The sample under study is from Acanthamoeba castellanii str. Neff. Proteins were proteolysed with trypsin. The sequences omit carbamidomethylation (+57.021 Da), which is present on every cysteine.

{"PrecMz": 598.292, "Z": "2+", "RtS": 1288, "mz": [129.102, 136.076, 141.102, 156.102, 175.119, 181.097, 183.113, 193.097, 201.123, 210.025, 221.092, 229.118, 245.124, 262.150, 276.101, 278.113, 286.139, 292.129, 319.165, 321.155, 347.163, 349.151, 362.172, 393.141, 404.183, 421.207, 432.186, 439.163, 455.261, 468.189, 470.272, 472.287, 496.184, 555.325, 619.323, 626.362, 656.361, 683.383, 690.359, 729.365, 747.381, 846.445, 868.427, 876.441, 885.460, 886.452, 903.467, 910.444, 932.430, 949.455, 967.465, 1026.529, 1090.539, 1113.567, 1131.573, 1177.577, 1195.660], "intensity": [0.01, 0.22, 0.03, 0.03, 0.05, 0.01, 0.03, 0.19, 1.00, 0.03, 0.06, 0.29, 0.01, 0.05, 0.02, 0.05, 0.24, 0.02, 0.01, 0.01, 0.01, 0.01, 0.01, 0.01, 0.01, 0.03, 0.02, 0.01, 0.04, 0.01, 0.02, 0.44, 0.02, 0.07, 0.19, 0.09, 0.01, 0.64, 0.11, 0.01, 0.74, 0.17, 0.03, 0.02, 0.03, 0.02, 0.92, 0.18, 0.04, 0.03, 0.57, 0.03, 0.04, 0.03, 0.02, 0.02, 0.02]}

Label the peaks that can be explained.
imm Y 136.076; y1 175.119; internal GY-CO 193.097; a2 201.123; internal GY 221.092; b2 229.118; y2-NH3 245.124; y2 262.150; internal GAM(+15.99) 276.101; internal GYG 278.113; b3 286.139; internal YGA 292.129; internal GYGA 349.151; internal YGAM(+15.99) 439.163; y4-NH3 455.261; y4 472.287; y5-CH4SO 555.325; y5 619.323; y6-CH4SO 626.362; y7-CH4SO 683.383; y6 690.359; y7-H2O 729.365; y7 747.381; y8-CH4SO 846.445; y9-CH4SO 903.467; y8 910.444; y9-H2O 949.455; y9 967.465

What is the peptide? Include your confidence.
DIGYGAM(+15.99)PLSR
Match probability: 99%
Other contenders: -

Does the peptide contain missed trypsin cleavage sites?
Count: 0.